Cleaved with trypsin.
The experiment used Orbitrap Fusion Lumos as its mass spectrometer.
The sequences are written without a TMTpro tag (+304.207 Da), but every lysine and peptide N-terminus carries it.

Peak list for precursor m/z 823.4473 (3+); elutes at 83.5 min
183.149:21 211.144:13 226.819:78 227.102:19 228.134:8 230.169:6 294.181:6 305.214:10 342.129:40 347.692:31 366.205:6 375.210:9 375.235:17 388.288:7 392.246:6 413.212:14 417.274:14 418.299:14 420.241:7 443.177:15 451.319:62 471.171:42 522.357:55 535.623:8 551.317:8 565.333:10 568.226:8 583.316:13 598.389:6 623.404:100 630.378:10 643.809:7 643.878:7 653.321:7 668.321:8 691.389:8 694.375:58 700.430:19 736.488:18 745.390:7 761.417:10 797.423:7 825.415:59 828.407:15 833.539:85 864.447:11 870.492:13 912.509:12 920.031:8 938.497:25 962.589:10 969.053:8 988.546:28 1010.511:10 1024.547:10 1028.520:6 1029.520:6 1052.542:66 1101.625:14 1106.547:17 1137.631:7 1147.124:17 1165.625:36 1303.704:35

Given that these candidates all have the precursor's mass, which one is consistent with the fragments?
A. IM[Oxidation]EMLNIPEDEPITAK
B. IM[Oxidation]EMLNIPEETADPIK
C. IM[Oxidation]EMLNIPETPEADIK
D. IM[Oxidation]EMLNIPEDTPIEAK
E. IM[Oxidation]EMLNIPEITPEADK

A fits best.

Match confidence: secure, 99%
What each peak is: 183.15 = internal IP-CO | 211.14 = internal IP | 227.10 = internal PE | 228.13 = internal LN | 305.21 = intact tag | 342.13 = internal PED | 417.27 = y5^2 | 418.30 = b1 | 451.32 = y1 | 471.17 = internal PEDE | 522.36 = y2 | 565.33 = b2 | 568.23 = internal PEDEP | 623.40 = y3 | 630.38 = b3-CH4SO | 694.38 = b3 | 736.49 = y4 | 761.42 = b4-CH4SO | 797.42 = a4 | 825.42 = b4 | 833.54 = y5 | 938.50 = b5 | 962.59 = y6 | 988.55 = b6-CH4SO | 1024.55 = a6 | 1052.54 = b6 | 1101.63 = b7-CH4SO | 1137.63 = a7 | 1165.63 = b7 | 1303.70 = y9